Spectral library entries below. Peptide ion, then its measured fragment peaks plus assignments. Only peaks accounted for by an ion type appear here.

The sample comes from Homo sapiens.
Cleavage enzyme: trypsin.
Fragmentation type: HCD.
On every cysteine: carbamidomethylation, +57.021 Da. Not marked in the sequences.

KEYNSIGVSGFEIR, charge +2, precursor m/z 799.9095
<peaks>
[175.118,72] = y1+
[240.133,154] = b2-H2O+
[288.202,133] = y2+
[518.220,100] = b4-NH3+
[708.364,459] = y6+
[735.359,88] = b6+
[791.400,314] = parent-NH3++
[807.421,87] = y7+
[864.456,1000] = y8+
[977.541,287] = y9+
[1064.562,258] = y10+
[1178.628,141] = y11+
[1341.669,300] = y12+
[1470.704,274] = y13+
</peaks>
Certainty: confident